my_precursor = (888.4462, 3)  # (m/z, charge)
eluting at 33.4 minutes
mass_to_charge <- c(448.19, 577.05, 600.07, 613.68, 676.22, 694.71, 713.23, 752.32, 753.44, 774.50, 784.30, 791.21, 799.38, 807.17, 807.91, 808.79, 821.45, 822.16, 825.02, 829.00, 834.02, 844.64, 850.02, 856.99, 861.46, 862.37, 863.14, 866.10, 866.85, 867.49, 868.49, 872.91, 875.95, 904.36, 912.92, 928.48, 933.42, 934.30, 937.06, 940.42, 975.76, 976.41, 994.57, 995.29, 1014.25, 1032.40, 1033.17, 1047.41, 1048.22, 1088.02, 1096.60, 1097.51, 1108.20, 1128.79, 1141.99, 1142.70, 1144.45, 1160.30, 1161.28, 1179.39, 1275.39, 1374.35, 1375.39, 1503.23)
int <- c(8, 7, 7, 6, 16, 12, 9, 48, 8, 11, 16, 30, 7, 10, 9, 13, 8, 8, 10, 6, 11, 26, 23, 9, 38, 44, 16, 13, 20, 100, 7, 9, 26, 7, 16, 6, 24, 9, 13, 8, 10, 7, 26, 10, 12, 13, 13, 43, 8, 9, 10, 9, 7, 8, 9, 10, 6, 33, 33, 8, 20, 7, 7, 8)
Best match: DQVKEIAETKM(+15.99)VDLNAADVEAAMR - near certain
Modifications: oxidation on M11 | Matched intensity: 53% | Bonds covered: 17 of 23 | Taxon: Trichococcus patagoniensis | Neutral mass: 2662.317 Da | Residues whose order the peaks leave open: D1-V3, K4-E5, K10-V12, M23-R24
Matched peaks:
752.32 → b13++
862.37 → y8
1047.41 → y10
1160.30 → y11
791.21 → y7
994.57 → b18++
875.95 → y16++
933.42 → y9
866.85 → y16-H2O++
1275.39 → y12
784.30 → b7
676.22 → y6
1032.40 → y19++
808.79 → b14++
866.10 → b15++
937.06 → b17++
1014.25 → b9
694.71 → b12++
774.50 → y21+++
975.76 → y18++
856.99 → b15-H2O++
934.30 → y9 iso1
1088.02 → y20-H2O++
713.23 → b6
1048.22 → y10 iso1
940.42 → y17++
448.19 → y4
1179.39 → b22++
600.07 → b5
577.05 → y5
1144.45 → b21++

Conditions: Sample: Trichococcus patagoniensis. Experimental condition: strain: DSM 18806T; material: cells; treatment: growth at 0 °C; extract: French press lysate, in-gel tryptic digest; fraction: gel slice d. Enzyme: trypsin. Instrument used: LTQ Orbitrap. Fragmentation used: CID. MS2 resolution: low (0.5 m/z tolerance).